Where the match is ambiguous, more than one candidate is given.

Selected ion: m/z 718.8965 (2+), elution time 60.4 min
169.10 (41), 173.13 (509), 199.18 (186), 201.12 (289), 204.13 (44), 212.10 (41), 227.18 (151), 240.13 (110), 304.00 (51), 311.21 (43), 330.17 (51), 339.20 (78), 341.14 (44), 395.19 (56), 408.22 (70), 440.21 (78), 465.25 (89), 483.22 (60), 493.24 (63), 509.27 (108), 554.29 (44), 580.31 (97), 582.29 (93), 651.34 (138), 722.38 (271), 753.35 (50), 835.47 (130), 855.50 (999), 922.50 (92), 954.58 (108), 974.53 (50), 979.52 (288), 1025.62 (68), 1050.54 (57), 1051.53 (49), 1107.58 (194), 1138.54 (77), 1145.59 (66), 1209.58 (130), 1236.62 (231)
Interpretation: GDAPAAVPAGGVSVLR (90%)
Molecular formula: C62H105N19O20 | Theoretical neutral mass: 1435.7783 Da | Explained intensity: 30% | Cleavages seen: 4 of 15 | Protein match: Kelch repeat and BTB domain containing 11 (KBTBD11, E1BF13) | Precursor neutral mass: 1435.778 Da | Residues whose order the peaks leave open: G1-P4, P8-R16
Fragment ions:
y9	855.50
y10	954.58
y11	1025.62
b4	341.14
b6	483.22
b7	582.29
a7	554.29
int(APA)	240.13
int(PAAV)	339.20
Likely interfering peptide: TVEGAGSIAAATGFGK, 2+, precursor 718.87. Ions: b2 201.12, y2 204.13, b3 330.17, y4 408.22, y5 509.27, y6 580.31, y7 651.34, y8 722.38, y9 835.47, y10 922.50, y11 979.52, y13 1107.58, y14 1236.62

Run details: The analysed material came from Bos taurus. Conditions of this sample: material: hypothalamic arcuate nucleus. The peptides come from proteins digested with trypsin. Acquisition details: instrument Q Exactive HF, fragmentation HCD.